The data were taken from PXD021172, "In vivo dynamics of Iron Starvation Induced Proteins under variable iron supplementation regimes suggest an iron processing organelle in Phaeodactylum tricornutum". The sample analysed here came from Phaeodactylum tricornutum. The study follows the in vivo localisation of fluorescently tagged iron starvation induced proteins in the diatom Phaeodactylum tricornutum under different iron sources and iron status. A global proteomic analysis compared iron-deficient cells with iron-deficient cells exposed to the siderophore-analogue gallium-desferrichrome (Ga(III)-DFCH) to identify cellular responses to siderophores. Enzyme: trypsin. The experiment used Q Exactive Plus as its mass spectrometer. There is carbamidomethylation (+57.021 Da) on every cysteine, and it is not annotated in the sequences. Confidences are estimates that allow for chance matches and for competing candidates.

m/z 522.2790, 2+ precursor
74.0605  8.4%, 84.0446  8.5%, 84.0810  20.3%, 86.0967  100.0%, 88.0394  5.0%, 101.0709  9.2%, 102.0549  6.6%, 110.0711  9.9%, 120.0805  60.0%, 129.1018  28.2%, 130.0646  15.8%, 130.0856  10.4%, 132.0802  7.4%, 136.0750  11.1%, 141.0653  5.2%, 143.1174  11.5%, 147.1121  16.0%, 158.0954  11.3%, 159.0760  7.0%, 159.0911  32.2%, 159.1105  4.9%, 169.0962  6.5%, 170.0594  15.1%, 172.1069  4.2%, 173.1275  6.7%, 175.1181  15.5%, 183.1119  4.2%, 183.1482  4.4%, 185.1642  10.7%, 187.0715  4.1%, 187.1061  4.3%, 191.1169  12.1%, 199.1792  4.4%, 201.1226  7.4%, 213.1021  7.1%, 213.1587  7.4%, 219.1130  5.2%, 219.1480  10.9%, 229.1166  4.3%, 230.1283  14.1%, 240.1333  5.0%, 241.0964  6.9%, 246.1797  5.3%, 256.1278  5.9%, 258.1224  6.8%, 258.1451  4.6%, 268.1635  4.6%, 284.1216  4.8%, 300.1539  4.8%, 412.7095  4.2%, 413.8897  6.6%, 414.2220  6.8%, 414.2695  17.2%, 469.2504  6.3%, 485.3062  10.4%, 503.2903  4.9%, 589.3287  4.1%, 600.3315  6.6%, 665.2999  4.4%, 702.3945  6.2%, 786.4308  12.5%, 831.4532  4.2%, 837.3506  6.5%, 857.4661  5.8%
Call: WASVDAPAVK (confidence 0.99)
Calculated monoisotopic mass: 1042.5447 Da | Precursor error: -1.2 ppm | Intensity explained: 28%
Matched peaks:
74.0605  8.4% (?), 84.0446  8.5% (?), 84.0810  20.3% (imm K-NH3), 86.0967  100.0% (?), 88.0394  5.0% (imm D), 101.0709  9.2% (?), 102.0549  6.6% (?), 110.0711  9.9% (?), 120.0805  60.0% (?), 129.1018  28.2% (y1-H2O), 130.0646  15.8% (?), 130.0856  10.4% (y1-NH3), 132.0802  7.4% (?), 136.0750  11.1% (?), 141.0653  5.2% (?), 143.1174  11.5% (?), 147.1121  16.0% (y1), 158.0954  11.3% (?), 159.0760  7.0% (?), 159.0911  32.2% (imm W), 159.1105  4.9% (?), 169.0962  6.5% (?), 170.0594  15.1% (?), 172.1069  4.2% (?), 173.1275  6.7% (?), 175.1181  15.5% (?), 183.1119  4.2% (?), 183.1482  4.4% (?), 185.1642  10.7% (?), 187.0715  4.1% (?), 187.1061  4.3% (?), 191.1169  12.1% (?), 199.1792  4.4% (?), 201.1226  7.4% (?), 213.1021  7.1% (?), 213.1587  7.4% (?), 219.1130  5.2% (?), 219.1480  10.9% (?), 229.1166  4.3% (?), 230.1283  14.1% (a2), 240.1333  5.0% (?), 241.0964  6.9% (?), 246.1797  5.3% (y2), 256.1278  5.9% (?), 258.1224  6.8% (b2), 258.1451  4.6% (?), 268.1635  4.6% (?), 284.1216  4.8% (?), 300.1539  4.8% (?), 412.7095  4.2% (?), 413.8897  6.6% (?), 414.2220  6.8% (?), 414.2695  17.2% (y4), 469.2504  6.3% (?), 485.3062  10.4% (y5), 503.2903  4.9% (?), 589.3287  4.1% (?), 600.3315  6.6% (y6), 665.2999  4.4% (?), 702.3945  6.2% (?), 786.4308  12.5% (y8), 831.4532  4.2% (?), 837.3506  6.5% (?), 857.4661  5.8% (y9)